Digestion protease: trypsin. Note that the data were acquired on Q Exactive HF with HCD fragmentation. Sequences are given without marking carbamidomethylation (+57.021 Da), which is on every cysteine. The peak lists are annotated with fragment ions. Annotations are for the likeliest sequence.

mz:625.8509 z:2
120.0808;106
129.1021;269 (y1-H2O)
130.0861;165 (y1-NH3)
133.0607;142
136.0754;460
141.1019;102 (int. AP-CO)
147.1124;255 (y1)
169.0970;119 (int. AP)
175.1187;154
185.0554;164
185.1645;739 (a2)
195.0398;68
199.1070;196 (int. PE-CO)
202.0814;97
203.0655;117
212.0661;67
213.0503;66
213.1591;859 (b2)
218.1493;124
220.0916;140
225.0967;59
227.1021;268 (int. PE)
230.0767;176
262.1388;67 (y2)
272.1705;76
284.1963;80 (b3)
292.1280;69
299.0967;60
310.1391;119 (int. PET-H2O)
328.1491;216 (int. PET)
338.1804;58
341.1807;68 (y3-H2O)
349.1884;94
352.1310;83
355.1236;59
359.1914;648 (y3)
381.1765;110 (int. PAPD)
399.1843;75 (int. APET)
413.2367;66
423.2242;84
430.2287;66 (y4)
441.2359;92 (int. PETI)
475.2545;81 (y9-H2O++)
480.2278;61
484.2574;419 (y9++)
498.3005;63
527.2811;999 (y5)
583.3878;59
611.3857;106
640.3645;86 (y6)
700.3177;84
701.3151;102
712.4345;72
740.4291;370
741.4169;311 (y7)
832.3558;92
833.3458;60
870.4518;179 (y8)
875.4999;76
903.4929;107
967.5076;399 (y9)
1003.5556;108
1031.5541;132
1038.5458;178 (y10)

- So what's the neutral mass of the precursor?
  Neutral mass = 2 × (m/z − 1.00728) = 1249.687 Da.

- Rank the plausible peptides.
  VLAPETIPAPDK (prob. 99%)

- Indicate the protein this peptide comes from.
  SH3 domain-containing protein 21 (Sh3d21, Q7TSG5), residues 249 to 260.

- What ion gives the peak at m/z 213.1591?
  m/z 213.1591 is b2: the first 2 residues (VL), charge 1+.